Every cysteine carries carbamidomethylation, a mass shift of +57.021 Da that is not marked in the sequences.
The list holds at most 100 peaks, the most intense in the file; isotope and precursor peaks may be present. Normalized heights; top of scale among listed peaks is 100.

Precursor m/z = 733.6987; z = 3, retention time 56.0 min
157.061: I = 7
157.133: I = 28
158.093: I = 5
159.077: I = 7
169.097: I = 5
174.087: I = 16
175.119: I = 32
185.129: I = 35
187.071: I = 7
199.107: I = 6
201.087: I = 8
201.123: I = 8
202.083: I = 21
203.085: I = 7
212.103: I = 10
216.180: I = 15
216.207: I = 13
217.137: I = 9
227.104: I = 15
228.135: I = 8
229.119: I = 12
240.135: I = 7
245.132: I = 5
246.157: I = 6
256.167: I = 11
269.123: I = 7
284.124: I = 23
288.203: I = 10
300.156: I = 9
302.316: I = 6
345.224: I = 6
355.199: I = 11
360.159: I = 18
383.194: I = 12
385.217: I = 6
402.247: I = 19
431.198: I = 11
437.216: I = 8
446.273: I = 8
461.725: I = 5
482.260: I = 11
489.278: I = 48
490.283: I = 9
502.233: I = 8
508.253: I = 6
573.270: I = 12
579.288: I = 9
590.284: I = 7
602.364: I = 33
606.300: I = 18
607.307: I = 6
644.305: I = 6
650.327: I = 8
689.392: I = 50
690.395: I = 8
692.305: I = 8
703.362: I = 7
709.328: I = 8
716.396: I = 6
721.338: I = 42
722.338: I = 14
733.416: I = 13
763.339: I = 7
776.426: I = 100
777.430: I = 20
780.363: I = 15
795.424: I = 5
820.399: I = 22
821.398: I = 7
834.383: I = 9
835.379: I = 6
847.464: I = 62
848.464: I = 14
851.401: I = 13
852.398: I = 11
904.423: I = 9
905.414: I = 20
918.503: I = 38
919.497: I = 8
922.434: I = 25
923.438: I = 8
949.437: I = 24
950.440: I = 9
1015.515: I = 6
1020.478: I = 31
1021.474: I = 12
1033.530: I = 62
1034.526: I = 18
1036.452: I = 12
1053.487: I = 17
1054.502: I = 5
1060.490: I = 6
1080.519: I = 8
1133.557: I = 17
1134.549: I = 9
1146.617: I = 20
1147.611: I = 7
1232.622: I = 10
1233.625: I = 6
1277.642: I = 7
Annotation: 175.119 (y1 +R) | 288.203 (y2 +L) | 402.247 (y3 +N) | 489.278 (y4 +S) | 602.364 (y5 +L) | 689.392 (y6 +S) | 776.426 (y7 +S) | 847.464 (y8 +A) | 918.503 (y9 +A) | 1033.530 (y10 +D) | 1146.617 (y11 +L) | 1277.642 (y12 +M) | 202.083 (b2 +NS) | 709.328 (b8) | 780.363 (b9 +A) | 851.401 (b10 +A) | 922.434 (b11 +A) | 1053.487 (b12 +M) | 158.093 (y1-NH3) | 385.217 (y3-NH3) | 1015.515 (y10-H2O) | 692.305 (b8-NH3) | 763.339 (b9-NH3) | 834.383 (b10-NH3) | 904.423 (b11-H2O) | 905.414 (b11-NH3) | 1036.452 (b12-NH3) | 174.087 (a2) | 159.077 (internal AS) | 169.097 (internal PA) | 187.071 (internal DA) | 201.123 (internal SL) | 203.085 (internal AM) | 212.103 (internal PN) | 217.137 (internal ML-CO) | 228.135 (internal NL) | 229.119 (internal LD) | 240.135 (internal PAA) | 245.132 (internal ML) | 269.123 (internal PNG) | 300.156 (internal LDA) | 360.159 (internal MLD) | 431.198 (internal AMLD) | 437.216 (internal PNGPA) | 508.253 (internal PNGPAA) | 490.283 (y4 isotope) | 690.395 (y6 isotope) | 777.430 (y7 isotope) | 848.464 (y8 isotope) | 852.398 (b10 isotope) | 923.438 (b11 isotope) | 1034.526 (y10 isotope) | 1147.611 (y11 isotope)
ID: NSPNGPAAAAAMLDAASSLSNLR (prob. 0.99)
Modifications: none
Theoretical neutral mass: 2198.0750 Da
Precursor error: -0.3 ppm
Share of listed intensity explained: 62%
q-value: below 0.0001

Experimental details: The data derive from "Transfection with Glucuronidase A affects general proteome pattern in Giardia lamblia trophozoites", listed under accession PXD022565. Sample from Giardia duodenalis assemblage B. Recorded for this sample: strain: WBC6; material: trophozoites; genotype: wild type (untransfected); medium: modified TYI-S-33. Cleaved with trypsin. Fragment spectra were generated by HCD and measured on Q Exactive HF.